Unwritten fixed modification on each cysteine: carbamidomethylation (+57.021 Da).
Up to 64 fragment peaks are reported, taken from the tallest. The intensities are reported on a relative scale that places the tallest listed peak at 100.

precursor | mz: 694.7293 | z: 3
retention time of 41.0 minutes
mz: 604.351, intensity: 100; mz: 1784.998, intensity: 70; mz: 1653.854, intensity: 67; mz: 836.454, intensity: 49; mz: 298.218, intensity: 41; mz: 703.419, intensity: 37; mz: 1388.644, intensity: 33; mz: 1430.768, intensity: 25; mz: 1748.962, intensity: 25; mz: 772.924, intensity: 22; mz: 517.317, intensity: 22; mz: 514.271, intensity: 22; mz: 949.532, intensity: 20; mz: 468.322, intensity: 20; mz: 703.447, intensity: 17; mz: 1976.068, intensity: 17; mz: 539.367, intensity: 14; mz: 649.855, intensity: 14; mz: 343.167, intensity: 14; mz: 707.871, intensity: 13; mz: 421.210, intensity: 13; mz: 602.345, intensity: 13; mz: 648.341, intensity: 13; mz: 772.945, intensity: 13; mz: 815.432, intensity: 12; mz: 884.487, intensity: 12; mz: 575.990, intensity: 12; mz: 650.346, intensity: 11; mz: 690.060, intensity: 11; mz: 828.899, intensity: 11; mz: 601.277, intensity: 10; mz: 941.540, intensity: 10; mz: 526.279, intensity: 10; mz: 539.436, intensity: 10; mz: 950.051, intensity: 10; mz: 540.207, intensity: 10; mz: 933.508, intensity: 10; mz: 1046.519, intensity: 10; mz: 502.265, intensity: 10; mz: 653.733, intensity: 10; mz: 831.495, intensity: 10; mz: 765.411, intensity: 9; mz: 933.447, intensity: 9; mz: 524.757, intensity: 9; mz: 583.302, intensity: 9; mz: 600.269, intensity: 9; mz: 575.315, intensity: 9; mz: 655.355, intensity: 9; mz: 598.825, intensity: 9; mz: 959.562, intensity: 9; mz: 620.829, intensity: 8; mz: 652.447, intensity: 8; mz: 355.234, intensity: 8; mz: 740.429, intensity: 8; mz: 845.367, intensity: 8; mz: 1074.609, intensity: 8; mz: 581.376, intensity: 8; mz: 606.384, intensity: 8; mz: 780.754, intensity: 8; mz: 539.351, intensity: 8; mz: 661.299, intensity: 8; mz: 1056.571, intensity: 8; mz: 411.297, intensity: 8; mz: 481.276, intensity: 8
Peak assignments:
* 517.32 = y_5
* 604.35 = y_6
* 703.42 = y_7
* 831.50 = y_8
* 1430.77 = y_13
* 836.45 = y_15^2+
* 1785.00 = y_16
* 949.53 = y_17^2+
* 298.22 = b_3
* 411.30 = b_4
* 539.35 = b_5
* 652.45 = b_6
* 941.54 = y_9-H2O
* 1056.57 = y_10-NH3
* 649.86 = y_12-NH3^2+
* 1653.85 = y_15-H2O
* 884.49 = y_16-NH3^2+
* 343.17 = int IDN
* 468.32 = int IILQ
Matches:
- AIILQIDNKNQQVSASALR - high
Monoisotopic mass: 2081.1593 Da | Error: +3.2 ppm | Share of listed intensity explained: 51% | Order not shown by the fragments: A1-I2, D7-Q11, A15-R19

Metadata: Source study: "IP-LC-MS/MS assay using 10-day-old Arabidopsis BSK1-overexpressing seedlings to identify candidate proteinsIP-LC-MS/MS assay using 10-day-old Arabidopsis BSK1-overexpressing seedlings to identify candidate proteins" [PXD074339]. This one is from Arabidopsis thaliana. Digestion was done with trypsin. Acquisition details: instrument timsTOF Pro, fragmentation CID.